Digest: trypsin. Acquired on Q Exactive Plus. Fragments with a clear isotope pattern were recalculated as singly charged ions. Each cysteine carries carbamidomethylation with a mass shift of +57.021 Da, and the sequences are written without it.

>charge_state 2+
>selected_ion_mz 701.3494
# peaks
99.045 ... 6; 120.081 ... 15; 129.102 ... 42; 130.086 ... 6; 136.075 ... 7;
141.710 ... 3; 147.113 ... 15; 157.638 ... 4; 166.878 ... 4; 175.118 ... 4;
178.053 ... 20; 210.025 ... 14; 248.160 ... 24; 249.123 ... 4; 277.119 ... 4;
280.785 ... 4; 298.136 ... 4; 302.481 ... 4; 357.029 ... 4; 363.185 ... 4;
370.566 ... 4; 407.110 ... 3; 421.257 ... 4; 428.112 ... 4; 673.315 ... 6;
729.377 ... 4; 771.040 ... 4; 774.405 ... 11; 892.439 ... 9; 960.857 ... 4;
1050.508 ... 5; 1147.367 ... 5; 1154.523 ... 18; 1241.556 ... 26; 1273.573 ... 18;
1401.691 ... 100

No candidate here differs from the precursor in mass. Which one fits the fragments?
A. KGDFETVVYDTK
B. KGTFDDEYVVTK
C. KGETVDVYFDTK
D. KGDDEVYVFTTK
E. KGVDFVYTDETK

The answer is C.

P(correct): 0.99
Annotation: 120.081: imm(F) | 129.102: y1-18 | 130.086: y1-17 | 136.075: imm(Y) | 147.113: y1 | 248.160: y2 | 298.136: b3-17 | 363.185: y3 | 673.315: y5 | 729.377: b7 | 892.439: b8 | 1154.523: b10 | 1273.573: y11 | 1401.691: precursor